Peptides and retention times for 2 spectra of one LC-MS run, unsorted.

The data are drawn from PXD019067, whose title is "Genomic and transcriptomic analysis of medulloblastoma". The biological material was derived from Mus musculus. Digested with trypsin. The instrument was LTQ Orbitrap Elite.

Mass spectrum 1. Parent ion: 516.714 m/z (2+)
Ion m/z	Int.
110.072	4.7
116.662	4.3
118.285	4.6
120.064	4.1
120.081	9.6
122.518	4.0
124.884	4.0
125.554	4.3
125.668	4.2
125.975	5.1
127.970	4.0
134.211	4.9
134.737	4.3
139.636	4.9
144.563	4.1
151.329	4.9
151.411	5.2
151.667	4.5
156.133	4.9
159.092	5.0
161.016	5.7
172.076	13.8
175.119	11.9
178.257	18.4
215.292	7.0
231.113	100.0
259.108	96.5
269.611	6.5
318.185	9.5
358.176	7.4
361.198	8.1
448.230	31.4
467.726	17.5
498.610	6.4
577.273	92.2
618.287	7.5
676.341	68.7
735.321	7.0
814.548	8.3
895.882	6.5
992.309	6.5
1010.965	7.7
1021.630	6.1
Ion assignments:
m/z 175.12: y1
m/z 361.20: y2
m/z 448.23: y3
m/z 577.27: y4
m/z 676.34: y5
m/z 259.11: b2-H3PO4
m/z 358.18: b3-H3PO4
m/z 467.73: precursor-H3PO4++
m/z 120.08: imm(F)
m/z 159.09: imm(W)
Leading candidate: [+42.0106]-S[+79.9663]FVESWR [very strong]
Elution time: 203.4 minutes

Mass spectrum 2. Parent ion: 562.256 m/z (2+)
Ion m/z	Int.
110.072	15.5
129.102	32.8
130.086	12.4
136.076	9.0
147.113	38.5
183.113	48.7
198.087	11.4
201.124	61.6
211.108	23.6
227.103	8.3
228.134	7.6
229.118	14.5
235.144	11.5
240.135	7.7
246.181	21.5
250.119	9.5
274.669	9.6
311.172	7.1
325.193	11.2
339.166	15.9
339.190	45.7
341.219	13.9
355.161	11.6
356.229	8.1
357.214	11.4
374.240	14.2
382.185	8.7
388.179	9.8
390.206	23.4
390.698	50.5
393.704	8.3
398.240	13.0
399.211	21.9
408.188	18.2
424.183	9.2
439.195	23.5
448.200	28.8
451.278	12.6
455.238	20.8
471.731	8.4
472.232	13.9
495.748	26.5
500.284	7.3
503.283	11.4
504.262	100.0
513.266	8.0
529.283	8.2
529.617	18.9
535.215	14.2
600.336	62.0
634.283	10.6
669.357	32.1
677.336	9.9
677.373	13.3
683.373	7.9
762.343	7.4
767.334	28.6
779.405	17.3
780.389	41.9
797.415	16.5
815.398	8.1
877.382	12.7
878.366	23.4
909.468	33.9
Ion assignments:
m/z 147.11: y1
m/z 246.18: y2
m/z 374.24: y3
m/z 503.28: y4
m/z 600.34: y5
m/z 767.33: y6
m/z 448.20: y7++
m/z 229.12: b2
m/z 129.10: y1-H2O
m/z 130.09: y1-NH3
m/z 356.23: y3-H2O
m/z 357.21: y3-NH3
m/z 669.36: y6-H3PO4
m/z 797.42: y7-H3PO4
m/z 877.38: y7-H2O
m/z 878.37: y7-NH3
m/z 399.21: y7-H3PO4++
m/z 439.20: y7-H2O++
m/z 211.11: b2-H2O
m/z 339.17: b3-H2O
m/z 201.12: a2
m/z 513.27: precursor-H3PO4++
m/z 355.16: internal PEQ
Leading candidate: EVQS[+79.9663]PEQVK [very strong]
Elution time: 29.3 minutes